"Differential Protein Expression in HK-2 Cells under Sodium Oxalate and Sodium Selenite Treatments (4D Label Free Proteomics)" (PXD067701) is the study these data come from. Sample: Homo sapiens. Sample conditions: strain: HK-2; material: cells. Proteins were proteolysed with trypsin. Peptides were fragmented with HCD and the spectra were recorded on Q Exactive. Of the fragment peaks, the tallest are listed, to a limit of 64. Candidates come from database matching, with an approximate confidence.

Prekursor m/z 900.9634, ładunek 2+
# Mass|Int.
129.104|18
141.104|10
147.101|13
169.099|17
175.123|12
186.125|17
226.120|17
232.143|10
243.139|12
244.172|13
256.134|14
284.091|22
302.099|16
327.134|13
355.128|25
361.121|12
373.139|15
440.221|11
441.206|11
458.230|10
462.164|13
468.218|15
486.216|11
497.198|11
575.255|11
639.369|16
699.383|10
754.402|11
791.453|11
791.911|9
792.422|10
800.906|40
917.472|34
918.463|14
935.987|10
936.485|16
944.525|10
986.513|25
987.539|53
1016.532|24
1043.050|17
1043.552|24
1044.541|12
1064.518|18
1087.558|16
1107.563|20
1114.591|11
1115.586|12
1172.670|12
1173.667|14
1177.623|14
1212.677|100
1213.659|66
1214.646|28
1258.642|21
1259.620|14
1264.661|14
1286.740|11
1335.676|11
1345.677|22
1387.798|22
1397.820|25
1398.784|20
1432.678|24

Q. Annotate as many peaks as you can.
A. 175.123 y1 +R; 232.143 y2 +G; 639.369 y5 +FFI; 754.402 y6 +D; 917.472 y7 +Y; 1016.532 y8 +V; 1087.558 y9 +A; 1258.642 y11 +GN; 1345.677 y12 +S; 1432.678 y13 +S; 800.906 y15 2+ +PA; 791.911 y15-H2O 2+

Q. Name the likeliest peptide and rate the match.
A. LSPASSGNAVYDFFIGR 0.99